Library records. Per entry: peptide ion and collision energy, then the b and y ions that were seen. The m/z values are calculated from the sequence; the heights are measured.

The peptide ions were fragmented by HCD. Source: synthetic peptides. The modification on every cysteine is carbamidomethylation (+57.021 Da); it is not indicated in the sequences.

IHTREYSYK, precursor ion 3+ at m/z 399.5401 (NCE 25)
147.113 90 y1
251.150 150 b2
310.176 30 y2
397.208 20 y3
400.706 20 b6(2+)
423.211 20 y6(2+)
444.222 60 b7(2+)
473.735 759 y7(2+)
525.754 40 b8(2+)
542.265 999 y8(2+)
560.271 20 y4
887.437 30 b7
946.463 10 y7

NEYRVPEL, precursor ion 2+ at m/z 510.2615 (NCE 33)
132.102 350 y1
244.093 160 b2
261.145 20 y2
282.132 30 b4(2+)
331.666 30 b5(2+)
358.197 320 y3
407.156 20 b3
457.266 60 y4
563.257 340 b4
613.367 210 y5
662.326 280 b5
776.430 999 y6
888.421 310 b7
905.473 160 y7

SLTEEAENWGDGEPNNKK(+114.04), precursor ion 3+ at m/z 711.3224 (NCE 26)
201.123 420 b2
302.171 120 b3
357.698 390 y5(2+)
389.251 50 y2
450.730 30 y7(2+)
503.294 60 y3
508.244 20 y8(2+)
536.755 50 y9(2+)
617.337 40 y4
629.794 80 y10(2+)
631.293 30 b6
686.816 80 y11(2+)
714.389 999 y5
751.337 90 y12(2+)
760.336 30 b7
786.856 230 y13(2+)
843.432 30 y6
851.377 320 y14(2+)
874.379 30 b8
900.453 200 y7
915.898 250 y15(2+)
966.422 819 y16(2+)
1015.480 120 y8
1060.458 20 b9
1072.502 350 y9
1258.581 80 y10
1372.624 60 y11
1501.667 10 y12